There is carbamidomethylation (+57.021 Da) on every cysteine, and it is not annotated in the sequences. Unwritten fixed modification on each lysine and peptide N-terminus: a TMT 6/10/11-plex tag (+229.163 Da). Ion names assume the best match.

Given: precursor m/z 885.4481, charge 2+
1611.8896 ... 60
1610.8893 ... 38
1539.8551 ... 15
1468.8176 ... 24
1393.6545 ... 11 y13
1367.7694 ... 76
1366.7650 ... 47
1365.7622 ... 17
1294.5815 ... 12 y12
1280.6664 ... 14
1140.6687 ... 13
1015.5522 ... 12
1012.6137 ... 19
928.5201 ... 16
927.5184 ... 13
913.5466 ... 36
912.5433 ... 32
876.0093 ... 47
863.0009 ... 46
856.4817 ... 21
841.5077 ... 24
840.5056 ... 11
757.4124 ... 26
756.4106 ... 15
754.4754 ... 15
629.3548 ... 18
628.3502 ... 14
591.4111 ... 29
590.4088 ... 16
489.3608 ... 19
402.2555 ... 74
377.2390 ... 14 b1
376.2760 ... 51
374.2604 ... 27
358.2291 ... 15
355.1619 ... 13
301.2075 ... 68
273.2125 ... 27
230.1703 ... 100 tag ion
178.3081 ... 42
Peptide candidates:
1) FVNSGTEACMGVLR	60%
Observed mass: 1768.882 Da

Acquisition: Sample source (organism): Arabidopsis thaliana. Conditions of this sample: strain: Col-4; material: seedlings; genotype: wild type; medium: half-strength Murashige and Skoog, 1% sucrose, agar; fraction: 5. The protease here was trypsin. Instrument: Orbitrap Fusion Lumos; fragmentation: HCD.